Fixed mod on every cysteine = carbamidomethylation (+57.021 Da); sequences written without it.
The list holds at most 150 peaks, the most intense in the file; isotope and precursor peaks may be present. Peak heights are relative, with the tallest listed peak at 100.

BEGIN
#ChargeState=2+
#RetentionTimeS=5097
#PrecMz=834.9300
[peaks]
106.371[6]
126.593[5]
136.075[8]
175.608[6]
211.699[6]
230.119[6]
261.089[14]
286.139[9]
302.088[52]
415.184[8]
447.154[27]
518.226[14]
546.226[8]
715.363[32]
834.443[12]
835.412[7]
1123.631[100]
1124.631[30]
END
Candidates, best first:
#1 MEEGVPLVVPEVNEK	90%
Formula: C73H121N17O25S; Monoisotopic mass: 1667.8440 Da; Precursor error: +0.9 ppm; Share of listed intensity explained: 69%; Cleavages seen: 4 of 14; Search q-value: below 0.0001; Source protein: Aspartate-semialdehyde dehydrogenase (asd, A0A3S6QPN3); Precursor neutral mass: 1667.845 Da; Stretches of unproven order: M1-E2, E3-G4, P6-V9, P10-K15
Peak assignments: 261.089 is b2, 286.139 is internal-EGV, 415.184 is internal-EEGV, 447.154 is b4, 518.226 is a5, 546.226 is b5, 715.363 is y6, 1123.631 is y10, 1124.631 is y10 M+1

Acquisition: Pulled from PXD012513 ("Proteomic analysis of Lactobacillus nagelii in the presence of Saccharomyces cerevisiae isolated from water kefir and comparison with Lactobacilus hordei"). Experimental condition: organism: Liquorilactobacillus hordei; strain: TMW 1.1822; material: whole culture cells; treatment: none (single culture); time: 10 hour; medium: water kefir medium. The proteins had been digested by trypsin. The mass spectrometer used was Q Exactive HF, with HCD as the fragmentation method.